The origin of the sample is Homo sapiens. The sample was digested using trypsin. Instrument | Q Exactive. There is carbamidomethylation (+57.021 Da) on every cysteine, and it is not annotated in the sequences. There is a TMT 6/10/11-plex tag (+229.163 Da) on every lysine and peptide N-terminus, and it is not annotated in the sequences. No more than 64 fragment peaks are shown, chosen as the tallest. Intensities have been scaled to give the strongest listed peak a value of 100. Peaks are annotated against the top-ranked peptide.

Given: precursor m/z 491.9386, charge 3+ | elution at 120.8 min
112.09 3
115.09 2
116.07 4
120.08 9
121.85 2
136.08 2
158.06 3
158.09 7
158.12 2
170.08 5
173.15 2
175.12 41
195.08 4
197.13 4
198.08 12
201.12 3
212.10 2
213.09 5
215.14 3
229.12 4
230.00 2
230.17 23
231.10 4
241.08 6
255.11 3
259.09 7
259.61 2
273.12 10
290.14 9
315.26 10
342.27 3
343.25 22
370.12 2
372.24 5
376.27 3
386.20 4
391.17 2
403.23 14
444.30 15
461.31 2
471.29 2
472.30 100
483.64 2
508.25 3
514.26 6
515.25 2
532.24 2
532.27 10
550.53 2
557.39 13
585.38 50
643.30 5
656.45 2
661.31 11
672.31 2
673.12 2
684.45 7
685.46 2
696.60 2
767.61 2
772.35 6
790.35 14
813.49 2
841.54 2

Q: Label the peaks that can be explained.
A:
m/z 175.12: y1
m/z 290.14: y2
m/z 403.23: y3
m/z 532.27: y4
m/z 661.31: y5
m/z 790.35: y6
m/z 343.25: b1
m/z 472.30: b2
m/z 585.38: b3
m/z 684.45: b4
m/z 813.49: b5
m/z 158.09: y1-NH3
m/z 273.12: y2-NH3
m/z 386.20: y3-NH3
m/z 514.26: y4-H2O
m/z 515.25: y4-NH3
m/z 643.30: y5-H2O
m/z 772.35: y6-H2O
m/z 315.26: a1
m/z 444.30: a2
m/z 557.39: a3
m/z 656.45: a4
m/z 201.12: internal-VE-CO
m/z 229.12: internal-VE
m/z 231.10: internal-EE-CO
m/z 241.08: internal-EE-H2O
m/z 259.09: internal-EE
m/z 112.09: R-NH3 immonium
m/z 230.17: tag ion

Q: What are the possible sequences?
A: IQ[Deamidated]LVEEELDR
Certainty: very high